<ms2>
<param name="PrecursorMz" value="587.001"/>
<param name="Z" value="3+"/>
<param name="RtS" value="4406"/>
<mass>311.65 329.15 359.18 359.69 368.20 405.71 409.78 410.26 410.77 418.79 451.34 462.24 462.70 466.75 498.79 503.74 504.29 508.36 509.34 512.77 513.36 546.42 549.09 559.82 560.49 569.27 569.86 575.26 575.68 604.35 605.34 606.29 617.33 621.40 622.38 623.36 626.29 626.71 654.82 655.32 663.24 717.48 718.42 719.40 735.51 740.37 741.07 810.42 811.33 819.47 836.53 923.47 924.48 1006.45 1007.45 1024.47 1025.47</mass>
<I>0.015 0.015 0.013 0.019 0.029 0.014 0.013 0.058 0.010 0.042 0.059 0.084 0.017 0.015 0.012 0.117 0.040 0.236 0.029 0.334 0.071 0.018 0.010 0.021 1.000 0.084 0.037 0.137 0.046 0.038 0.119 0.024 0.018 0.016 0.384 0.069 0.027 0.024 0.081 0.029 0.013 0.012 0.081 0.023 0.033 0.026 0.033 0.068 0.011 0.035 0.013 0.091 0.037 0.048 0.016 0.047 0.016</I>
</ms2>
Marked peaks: 451.34 y1; 508.36 y2; 622.38 y3; 735.51 y4; 368.20 y4²⁺; 836.53 y5; 418.79 y5²⁺; 810.42 b5; 923.47 b6; 462.24 b6²⁺; 1024.47 b7; 512.77 b7²⁺; 569.27 b8²⁺; 626.29 b9²⁺; 654.82 b10²⁺; 604.35 y3-H2O; 605.34 y3-NH3; 718.42 y4-NH3; 819.47 y5-NH3; 503.74 b7-H2O²⁺; 560.49 b8-H2O²⁺; 509.34 y2 iso1; 623.36 y3 iso1; 719.40 y4-NH3 iso1; 811.33 b5 iso1; 924.48 b6 iso1; 1025.47 b7 iso1
Putative peptide: [+304.2071]-DEGGFLTINGK[+304.2071]
Posterior probability: 0.99
Elemental formula: C66[13C]14H129N15[15N]4O24
Share of listed intensity explained: 79%
Bond coverage: 6 of 10
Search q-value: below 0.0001
Precursor neutral mass: 1757.981 Da
Residues the ladder does not order: D1-F5

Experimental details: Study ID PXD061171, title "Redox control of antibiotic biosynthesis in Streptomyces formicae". The analysed material came from Streptomyces formicae. The sample: material: whole-cell biomass; medium: SFM agar; time: 5 days growth. Protein cleavage by trypsin. Recorded with CID fragmentation (instrument: Orbitrap Eclipse). Fragments were measured at unit resolution, so match them within 0.5 m/z.